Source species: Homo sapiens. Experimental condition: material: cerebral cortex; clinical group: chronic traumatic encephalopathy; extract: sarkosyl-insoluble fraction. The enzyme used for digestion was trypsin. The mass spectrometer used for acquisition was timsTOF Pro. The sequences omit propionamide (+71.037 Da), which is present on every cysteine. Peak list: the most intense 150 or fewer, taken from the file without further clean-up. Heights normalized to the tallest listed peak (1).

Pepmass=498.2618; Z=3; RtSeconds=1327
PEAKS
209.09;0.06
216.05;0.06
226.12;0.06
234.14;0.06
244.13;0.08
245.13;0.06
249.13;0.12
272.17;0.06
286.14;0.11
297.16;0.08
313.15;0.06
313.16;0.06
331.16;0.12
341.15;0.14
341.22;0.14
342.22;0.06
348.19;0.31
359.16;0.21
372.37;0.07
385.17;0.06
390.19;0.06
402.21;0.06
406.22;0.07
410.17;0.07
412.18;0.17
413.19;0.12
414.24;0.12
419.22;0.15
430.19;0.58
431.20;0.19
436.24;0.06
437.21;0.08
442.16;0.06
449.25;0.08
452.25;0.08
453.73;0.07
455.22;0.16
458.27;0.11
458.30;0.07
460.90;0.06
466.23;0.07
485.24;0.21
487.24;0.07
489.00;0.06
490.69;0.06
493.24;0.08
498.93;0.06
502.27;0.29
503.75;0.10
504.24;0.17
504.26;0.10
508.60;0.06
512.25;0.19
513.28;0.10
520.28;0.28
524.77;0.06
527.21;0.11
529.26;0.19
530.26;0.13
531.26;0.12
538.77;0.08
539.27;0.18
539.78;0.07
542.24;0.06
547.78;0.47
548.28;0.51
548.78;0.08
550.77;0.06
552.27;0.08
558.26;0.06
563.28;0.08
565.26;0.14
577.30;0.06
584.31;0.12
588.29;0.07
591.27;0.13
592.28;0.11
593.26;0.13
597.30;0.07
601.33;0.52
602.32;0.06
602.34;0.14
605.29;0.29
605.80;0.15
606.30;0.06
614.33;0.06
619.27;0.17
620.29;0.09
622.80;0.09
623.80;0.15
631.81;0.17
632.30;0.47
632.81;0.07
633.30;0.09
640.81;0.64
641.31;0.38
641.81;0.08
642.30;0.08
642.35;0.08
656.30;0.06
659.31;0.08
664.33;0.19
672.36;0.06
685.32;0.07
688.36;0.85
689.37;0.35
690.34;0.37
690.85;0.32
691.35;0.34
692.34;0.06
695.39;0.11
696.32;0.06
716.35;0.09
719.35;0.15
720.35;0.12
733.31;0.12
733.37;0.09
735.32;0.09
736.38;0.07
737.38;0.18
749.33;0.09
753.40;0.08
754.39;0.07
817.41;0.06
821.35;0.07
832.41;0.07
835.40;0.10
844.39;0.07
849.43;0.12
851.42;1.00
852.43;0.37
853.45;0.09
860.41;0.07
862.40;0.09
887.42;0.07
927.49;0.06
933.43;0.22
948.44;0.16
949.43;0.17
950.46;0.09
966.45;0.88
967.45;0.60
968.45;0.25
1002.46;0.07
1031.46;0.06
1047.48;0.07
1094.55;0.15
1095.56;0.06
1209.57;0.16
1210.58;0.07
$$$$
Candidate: IVADKDYSVT[-18.0106]ANSK
Est. probability: 80%
Other candidates: none in contention
Peak annotations:
234.14: y2
331.16: y3-NH3
348.19: y3
359.16: int. DKD
414.24: int. VADK
419.22: y4
430.19: int. ADKD
485.24: y5-NH3
502.27: y5
529.26: b10-NH3²⁺
538.77: y10-H2O²⁺
539.27: y10-NH3²⁺
539.78: y10-NH3²⁺+i
547.78: y10²⁺
548.28: y10²⁺+i
548.78: y10²⁺+2i
584.31: y6-NH3
601.33: y6
602.34: y6+i
605.29: y11²⁺
631.81: y12-H2O²⁺
632.30: y12-NH3²⁺
640.81: y12²⁺
641.31: y12²⁺+i
641.81: y12²⁺+2i
642.35: b6
688.36: y7
689.37: y7+i
690.34: y13²⁺
690.85: y13²⁺+i
691.35: y13²⁺+2i
851.42: y8
852.43: y8+i
948.44: y9-H2O
949.43: y9-NH3
966.45: y9
967.45: y9+i
968.45: y9+2i
1094.55: y10
1095.56: y10+i
1209.57: y11
1210.58: y11+i